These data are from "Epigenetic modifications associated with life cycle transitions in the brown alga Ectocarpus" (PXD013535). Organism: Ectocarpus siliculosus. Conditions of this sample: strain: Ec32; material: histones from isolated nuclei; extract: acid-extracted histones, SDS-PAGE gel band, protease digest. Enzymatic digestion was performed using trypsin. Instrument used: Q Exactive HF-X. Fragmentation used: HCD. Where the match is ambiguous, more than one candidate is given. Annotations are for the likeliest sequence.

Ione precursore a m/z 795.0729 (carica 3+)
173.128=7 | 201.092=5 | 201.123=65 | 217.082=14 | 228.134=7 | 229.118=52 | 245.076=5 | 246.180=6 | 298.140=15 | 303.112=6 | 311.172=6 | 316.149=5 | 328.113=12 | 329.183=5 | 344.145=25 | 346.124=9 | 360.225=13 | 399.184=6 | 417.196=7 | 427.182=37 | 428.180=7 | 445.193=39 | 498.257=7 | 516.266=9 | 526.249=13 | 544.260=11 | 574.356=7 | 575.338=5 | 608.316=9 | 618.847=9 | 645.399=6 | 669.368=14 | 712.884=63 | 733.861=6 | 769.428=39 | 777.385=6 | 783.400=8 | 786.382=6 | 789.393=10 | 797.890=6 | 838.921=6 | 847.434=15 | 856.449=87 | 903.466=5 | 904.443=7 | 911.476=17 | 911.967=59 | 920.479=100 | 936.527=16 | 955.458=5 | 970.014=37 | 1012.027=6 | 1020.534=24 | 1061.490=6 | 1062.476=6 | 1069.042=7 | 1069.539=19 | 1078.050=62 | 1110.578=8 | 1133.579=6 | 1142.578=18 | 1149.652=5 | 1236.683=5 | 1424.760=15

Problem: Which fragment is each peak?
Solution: 246.180 y_2 | 360.225 y_3 | 574.356 y_5 | 645.399 y_6 | 936.527 y_9 | 1149.652 y_11 | 1236.683 y_12 | 618.847 y_12++ | 669.368 y_13++ | 1424.760 y_14 | 712.884 y_14++ | 769.428 y_15++ | 856.449 y_16++ | 920.479 y_17++ | 970.014 y_18++ | 1020.534 y_19++ | 1078.050 y_20++ | 1142.578 y_21++ | 229.118 b_2 | 344.145 b_3 | 445.193 b_4 | 544.260 b_5 | 911.476 y_17-H2O++ | 911.967 y_17-NH3++ | 1012.027 y_19-NH3++ | 1069.042 y_20-H2O++ | 427.182 b_4-H2O | 526.249 b_5-H2O | 201.123 a_2 | 316.149 a_3 | 417.196 a_4 | 516.266 a_5 | 789.393 precursor-NH3+++ | 217.082 DT internal | 228.134 VQ internal | 245.076 ED internal | 303.112 QC[+71.0371] internal | 311.172 TVQ-H2O internal | 328.113 EDT-H2O internal | 329.183 TVQ internal | 346.124 EDT internal

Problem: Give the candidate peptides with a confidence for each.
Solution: VEDTVQC[+71.0371]ISTSGRPGHATLNVK
Match confidence: good
Could also be: none found

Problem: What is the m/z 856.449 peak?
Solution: m/z 856.449 represents y_16++, namely the last 16 residues (CISTSGRPGHATLNVK), charge 2+.

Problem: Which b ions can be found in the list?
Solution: b2, b3, b4 and b5.

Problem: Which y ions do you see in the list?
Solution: y2, y3, y5, y6, y9, y11, y12, y13, y14, y15, y16, y17, y18, y19, y20 and y21.

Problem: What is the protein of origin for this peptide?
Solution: ADP ribosyltransferase domain-containing protein (Esi_0125_0013, D7FIZ4), residues 284 to 305.